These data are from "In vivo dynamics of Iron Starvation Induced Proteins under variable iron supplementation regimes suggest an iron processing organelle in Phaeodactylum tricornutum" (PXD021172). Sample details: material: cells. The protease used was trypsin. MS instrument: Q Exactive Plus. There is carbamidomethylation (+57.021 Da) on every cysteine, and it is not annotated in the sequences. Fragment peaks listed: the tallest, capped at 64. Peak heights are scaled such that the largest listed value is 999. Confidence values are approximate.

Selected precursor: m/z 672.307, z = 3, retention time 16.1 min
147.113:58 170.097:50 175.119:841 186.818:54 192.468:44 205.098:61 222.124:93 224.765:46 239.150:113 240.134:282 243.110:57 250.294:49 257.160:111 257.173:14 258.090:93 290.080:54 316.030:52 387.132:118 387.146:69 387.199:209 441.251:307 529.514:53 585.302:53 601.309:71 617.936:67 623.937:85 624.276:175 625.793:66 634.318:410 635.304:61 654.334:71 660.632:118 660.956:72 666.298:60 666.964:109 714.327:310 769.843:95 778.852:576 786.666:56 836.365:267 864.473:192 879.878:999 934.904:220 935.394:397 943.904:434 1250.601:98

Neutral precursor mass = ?
Using (m/z − 1.00728) × 3, the mass is 2013.899 Da.

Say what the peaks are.
175.119 y1 | 239.150 b2-H2O | 240.134 b2-NH3 | 257.160 b2 | 258.090 internal CP | 290.080 internal EC | 387.132 internal ECP | 387.199 y3 | 441.251 y7++ | 625.793 y10-NH3++ | 634.318 y10++ | 654.334 y5-NH3 | 666.298 prec-H2O+++ | 714.327 y11++ | 769.843 y12-H2O++ | 778.852 y12++ | 836.365 y13++ | 864.473 y7-NH3 | 879.878 y14++ | 934.904 y15-H2O++ | 935.394 y15-NH3++ | 943.904 y15++ | 1250.601 y10-NH3

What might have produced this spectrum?
KQSDECPCEPLQRPDR (confidence 99%)